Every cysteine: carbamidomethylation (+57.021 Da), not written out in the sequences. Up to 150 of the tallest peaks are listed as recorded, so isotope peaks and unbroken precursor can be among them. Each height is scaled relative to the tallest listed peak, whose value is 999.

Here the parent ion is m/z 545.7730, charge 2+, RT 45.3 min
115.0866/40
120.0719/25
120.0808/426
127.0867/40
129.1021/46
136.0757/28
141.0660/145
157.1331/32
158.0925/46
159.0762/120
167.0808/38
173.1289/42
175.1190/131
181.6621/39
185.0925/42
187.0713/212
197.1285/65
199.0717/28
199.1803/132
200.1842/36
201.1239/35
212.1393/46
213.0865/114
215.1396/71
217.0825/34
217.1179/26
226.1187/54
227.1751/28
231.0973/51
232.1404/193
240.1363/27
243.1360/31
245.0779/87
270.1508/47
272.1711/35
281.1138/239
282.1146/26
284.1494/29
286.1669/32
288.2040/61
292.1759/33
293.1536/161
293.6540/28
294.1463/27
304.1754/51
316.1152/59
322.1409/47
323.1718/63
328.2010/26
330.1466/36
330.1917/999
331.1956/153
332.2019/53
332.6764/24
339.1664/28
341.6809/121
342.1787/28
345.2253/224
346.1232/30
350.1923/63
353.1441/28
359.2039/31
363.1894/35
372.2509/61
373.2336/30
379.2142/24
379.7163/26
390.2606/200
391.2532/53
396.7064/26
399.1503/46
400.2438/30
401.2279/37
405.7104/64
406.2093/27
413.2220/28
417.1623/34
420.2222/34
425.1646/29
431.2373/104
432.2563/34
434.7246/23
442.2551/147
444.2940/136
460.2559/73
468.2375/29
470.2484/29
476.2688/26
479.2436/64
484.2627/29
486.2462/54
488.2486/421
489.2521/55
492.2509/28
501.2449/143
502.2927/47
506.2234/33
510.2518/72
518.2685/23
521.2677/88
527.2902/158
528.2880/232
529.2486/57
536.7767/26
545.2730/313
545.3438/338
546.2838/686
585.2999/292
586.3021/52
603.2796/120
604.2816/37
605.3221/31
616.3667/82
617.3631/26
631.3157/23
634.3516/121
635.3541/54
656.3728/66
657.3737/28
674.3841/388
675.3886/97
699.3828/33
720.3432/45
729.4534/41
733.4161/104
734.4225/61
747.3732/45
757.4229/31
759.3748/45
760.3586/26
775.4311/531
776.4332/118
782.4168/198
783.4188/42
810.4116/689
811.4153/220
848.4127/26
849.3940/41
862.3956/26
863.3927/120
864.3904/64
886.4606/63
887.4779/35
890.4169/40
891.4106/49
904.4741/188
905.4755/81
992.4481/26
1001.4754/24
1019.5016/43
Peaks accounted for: 158.09 [y1-NH3]; 159.08 [a2]; 175.12 [y1]; 187.07 [b2]; 232.14 [y2]; 316.12 [b3]; 328.20 [y3-NH3]; 345.23 [y3]; 346.12 [internal DET]; 379.21 [y7-H2O 2+]; 399.15 [b4-H2O]; 417.16 [b4]; 444.29 [y4]; 501.24 [y9-H2O 2+]; 510.25 [y9 2+]; 656.37 [y6-H2O]; 657.37 [y6-H2O iso1]; 674.38 [y6]; 675.39 [y6 iso1]; 757.42 [y7-H2O]; 775.43 [y7]; 776.43 [y7 iso1]; 886.46 [y8-H2O]; 904.47 [y8]; 905.48 [y8 iso1]; 1019.50 [y9]
Possible peptides:
* ADETETVLGR (0.99)
PTMs: none; Molecular formula: C44H75N13O19; Precursor error: +1.1 ppm; Intensity explained: 22%; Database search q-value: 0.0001; Protein match: Uncharacterized tRNA/rRNA methyltransferase Rv3579c (Rv3579c, P9WFY5); Location: 64-73; Taxon: Mycobacterium tuberculosis; Precursor neutral mass: 1089.531 Da; Order taken from the database: E5-T6
Looks chimeric with: TRTEPPQFD/2 at m/z 545.76, with 281.11 [y2]; 359.20 [b3]; 488.25 [b4]; 506.22 [y4]; 585.30 [b5]; 603.28 [y5]; 810.41 [b7]

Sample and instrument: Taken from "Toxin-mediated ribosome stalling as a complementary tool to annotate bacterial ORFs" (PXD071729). Origin (species): Mycobacterium tuberculosis H37Rv. Enzymatic digestion was performed using trypsin. Mass spectrometer used: Orbitrap Eclipse.